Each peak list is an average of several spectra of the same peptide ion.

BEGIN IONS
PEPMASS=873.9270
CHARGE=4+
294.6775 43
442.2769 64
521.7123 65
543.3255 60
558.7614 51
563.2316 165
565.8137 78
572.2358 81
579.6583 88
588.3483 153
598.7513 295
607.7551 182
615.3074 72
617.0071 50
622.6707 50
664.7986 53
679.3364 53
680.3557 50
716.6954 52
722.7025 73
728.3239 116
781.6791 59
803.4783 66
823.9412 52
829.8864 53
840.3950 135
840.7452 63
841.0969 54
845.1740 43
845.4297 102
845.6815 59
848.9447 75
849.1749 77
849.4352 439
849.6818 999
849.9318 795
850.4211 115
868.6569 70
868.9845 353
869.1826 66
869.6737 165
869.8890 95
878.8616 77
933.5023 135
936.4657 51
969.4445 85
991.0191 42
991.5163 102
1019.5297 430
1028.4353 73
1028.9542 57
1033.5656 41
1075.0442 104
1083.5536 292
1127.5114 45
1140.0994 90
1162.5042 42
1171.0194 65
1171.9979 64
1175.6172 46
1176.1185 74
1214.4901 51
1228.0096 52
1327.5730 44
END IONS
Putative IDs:
* [+144.1021]-SFS[+79.9663]MHDLTAIQGDEPVGHRPYQTLPEAK[+144.1021] (more likely than not)
* [+144.1021]-S[+79.9663]FSMHDLTAIQGDEPVGHRPYQTLPEAK[+144.1021] (less likely)
Too few site-determining ions to place the modification firmly.
From protein: Receptor expression-enhancing protein 3 (Reep3, Q99KK1)
What each peak is under the best match: 294.6775 (y4^2), 521.7123 (b7^2), 558.7614 (b9-H3PO4^2), 563.2316 (b8-H2O^2), 572.2358 (b8^2), 579.6583 (y14^3), 588.3483 (y4), 598.7513 (b9-H2O^2), 607.7551 (b9^2), 615.3074 (b10-H3PO4^2), 622.6707 (y15^3), 679.3364 (b11-H3PO4^2), 722.7025 (y18^3), 728.3239 (b11^2), 829.8864 (b14-H3PO4^2), 849.4352 (precursor-H3PO4^4), 849.6818 (precursor-H3PO4^4 13C), 849.9318 (precursor-H3PO4^4 13C2), 868.9845 (y14^2), 869.6737 (precursor-NH3^4), 878.8616 (b14^2), 933.5023 (y15^2), 991.0191 (y16^2), 1019.5297 (y17^2), 1075.0442 (y18-NH3^2), 1083.5536 (y18^2), 1140.0994 (y19^2), 1175.6172 (y20^2), 1176.1185 (y20^2 13C), 1214.4901 (b9), 1327.5730 (b10)

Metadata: The sample was obtained from Mus musculus. The method of fragmentation was HCD.